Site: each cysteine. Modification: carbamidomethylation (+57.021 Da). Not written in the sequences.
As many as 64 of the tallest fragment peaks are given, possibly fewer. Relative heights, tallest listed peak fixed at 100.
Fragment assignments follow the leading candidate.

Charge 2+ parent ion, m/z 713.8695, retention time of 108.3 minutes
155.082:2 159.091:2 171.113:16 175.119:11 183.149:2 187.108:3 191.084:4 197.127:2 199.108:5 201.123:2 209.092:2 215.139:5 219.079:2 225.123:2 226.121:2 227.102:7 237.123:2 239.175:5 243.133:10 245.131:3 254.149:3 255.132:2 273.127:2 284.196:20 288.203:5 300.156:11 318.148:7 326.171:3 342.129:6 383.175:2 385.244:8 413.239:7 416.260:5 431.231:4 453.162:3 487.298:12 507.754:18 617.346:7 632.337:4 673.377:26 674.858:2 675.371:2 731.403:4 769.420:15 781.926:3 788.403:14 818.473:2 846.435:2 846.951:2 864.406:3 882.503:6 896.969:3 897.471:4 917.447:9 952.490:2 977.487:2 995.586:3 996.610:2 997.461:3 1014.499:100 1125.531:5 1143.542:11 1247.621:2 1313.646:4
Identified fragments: {"y(1) +R": 175.119, "y(2) +L": 288.203, "y(3) +Q": 416.260, "y(4) +A": 487.298, "y(5) +W": 673.377, "y(6) +D": 788.403, "y(7) +E": 917.447, "y(8) +P": 1014.499, "y(8)++": 507.754, "y(9) +E": 1143.542, "y(11) +GL": 1313.646, "b(2) +LG": 171.113, "b(3) +L": 284.196, "b(4) +E": 413.239, "y(9)-H2O": 1125.531, "a(4)": 385.244, "EP-CO internal": 199.108, "EP-H2O internal": 209.092, "LE-CO internal": 215.139, "LE-H2O internal": 225.123, "EP internal": 227.102, "LE internal": 243.133, "GLE internal": 300.156, "PED internal": 342.129, "immonium W": 159.091}
Putative peptide: LGLEPEDWAQLR, almost certain
Modified residues: none; Error: -0.5 ppm; Share of listed intensity explained: 71%; Precursor neutral mass: 1425.724 Da; Residues whose order the peaks leave open: none
Another precursor seems to contribute: SVMLILPVPATER [z=2] - b(2) 187.108, b(3) 318.148, b(4) 431.231, y(7) 769.420, y(8) 882.503, y(9) 995.586

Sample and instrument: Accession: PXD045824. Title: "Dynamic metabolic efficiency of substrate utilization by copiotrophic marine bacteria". Species listed for the study: Alteromonas macleodii and Ruegeria pomeroyi DSS-3. Sample conditions: strain: DSS-3; material: cells; medium: acetate. The proteins underwent trypsin digestion. The mass spectrometer was Orbitrap Fusion.